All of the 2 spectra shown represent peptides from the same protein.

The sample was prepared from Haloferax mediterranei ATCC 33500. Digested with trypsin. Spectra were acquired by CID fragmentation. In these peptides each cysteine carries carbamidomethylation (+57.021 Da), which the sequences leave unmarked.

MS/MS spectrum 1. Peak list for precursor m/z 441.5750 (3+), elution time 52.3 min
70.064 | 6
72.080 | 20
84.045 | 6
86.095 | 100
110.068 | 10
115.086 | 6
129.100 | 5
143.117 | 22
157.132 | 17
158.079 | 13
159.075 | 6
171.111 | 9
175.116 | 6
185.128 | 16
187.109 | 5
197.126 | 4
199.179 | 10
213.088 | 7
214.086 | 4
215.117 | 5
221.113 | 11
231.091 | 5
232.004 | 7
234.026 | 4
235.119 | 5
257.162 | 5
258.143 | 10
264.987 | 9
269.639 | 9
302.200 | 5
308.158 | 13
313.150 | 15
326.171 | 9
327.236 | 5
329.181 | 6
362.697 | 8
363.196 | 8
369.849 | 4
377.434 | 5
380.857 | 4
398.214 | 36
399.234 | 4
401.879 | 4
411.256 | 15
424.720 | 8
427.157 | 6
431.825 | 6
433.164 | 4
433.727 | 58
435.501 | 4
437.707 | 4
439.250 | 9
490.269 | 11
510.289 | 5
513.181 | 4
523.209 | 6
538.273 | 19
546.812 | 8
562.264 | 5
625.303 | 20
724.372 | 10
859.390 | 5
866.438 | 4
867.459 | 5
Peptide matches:
* ETLLAAVSPHER | very high, 99%
Peaks accounted for: y1 175.116, y3 2+ 221.113, y4 538.273, y4 2+ 269.639, y5 625.303, y6 724.372, y7 2+ 398.214, y8 866.438, y8 2+ 433.727, y9 2+ 490.269, y10 2+ 546.812, y8-H2O 2+ 424.720, b2-H2O 213.088, b3-H2O 326.171, b4-H2O 439.250, int. AV-CO 143.117, int. LA-CO 157.132, int. AV 171.111, int. LA 185.128, int. VS 187.109, int. PH 235.119, int. AVS 258.143, int. AAVS 329.181, immonium P 70.064, immonium V 72.080, immonium E-H2O 84.045, immonium L/I 86.095

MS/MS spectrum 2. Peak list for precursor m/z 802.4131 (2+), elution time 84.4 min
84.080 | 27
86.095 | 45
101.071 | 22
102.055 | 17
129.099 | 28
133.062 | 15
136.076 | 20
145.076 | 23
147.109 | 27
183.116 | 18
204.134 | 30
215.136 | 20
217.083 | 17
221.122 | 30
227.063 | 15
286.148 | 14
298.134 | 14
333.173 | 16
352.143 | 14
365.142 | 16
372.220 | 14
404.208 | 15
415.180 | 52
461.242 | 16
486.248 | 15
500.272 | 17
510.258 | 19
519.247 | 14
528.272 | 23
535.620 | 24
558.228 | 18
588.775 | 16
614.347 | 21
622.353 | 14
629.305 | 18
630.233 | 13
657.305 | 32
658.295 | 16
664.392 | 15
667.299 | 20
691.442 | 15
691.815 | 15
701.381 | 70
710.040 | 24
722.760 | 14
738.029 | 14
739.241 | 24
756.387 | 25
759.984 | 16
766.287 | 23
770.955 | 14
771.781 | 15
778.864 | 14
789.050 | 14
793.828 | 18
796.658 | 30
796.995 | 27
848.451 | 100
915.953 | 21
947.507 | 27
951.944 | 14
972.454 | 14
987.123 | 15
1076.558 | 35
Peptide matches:
* LGDELEVFSPLAEGK | very high, 99%
Peaks accounted for: y2 204.134, y3 333.173, y4 404.208, y6 614.347, y7 701.381, y8 848.451, y9 947.507, y10 1076.558, b4 415.180, b5 528.272, b6 657.305, b7 756.387, y5-NH3 500.272, b5-H2O 510.258, b9-H2O 972.454, immonium K-NH3 84.080, immonium L/I 86.095, immonium E 102.055

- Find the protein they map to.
  Molybdenum cofactor biosynthesis protein MoaA (moeA2, I3R6Z1).

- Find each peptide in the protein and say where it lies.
  ETLLAAVSPHER (22-33), LGDELEVFSPLAEGK (123-137).

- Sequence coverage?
  A total of 27 of 406 residues (7%).